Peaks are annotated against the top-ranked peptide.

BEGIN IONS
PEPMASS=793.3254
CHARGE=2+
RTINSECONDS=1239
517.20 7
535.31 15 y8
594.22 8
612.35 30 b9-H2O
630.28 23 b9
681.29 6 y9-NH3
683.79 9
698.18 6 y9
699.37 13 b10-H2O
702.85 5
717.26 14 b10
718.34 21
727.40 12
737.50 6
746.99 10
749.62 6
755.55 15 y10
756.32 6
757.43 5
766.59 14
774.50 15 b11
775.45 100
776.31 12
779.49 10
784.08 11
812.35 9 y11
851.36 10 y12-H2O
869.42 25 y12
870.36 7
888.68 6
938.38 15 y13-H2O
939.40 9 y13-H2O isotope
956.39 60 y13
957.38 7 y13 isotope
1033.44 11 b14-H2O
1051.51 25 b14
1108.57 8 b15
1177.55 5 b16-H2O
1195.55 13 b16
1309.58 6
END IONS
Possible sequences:
1) GGSGGGGSISGGGYGSGGGSGG | 90%
Elemental formula: C60H92N22O29; Precursor mass error: -2.4 ppm; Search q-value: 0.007; Precursor neutral mass: 1584.636 Da; Termini: one end was not made by the enzyme

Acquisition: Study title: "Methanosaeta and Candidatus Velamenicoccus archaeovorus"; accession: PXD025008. Experimental condition: run type: fraction series; organism: Methanosaeta and Candidatus Velamenicoccus archaeovorus (enrichment culture); material: cells; medium: methanogenic medium with limonene as carbon source; extract: 10 000 S pellet (10kS cells); fraction: gel slice 01. Protein cleavage by trypsin. The mass spectrometer used was LTQ Orbitrap Velos, with CID as the fragmentation method. Expect fragment mass errors of up to 0.5 m/z.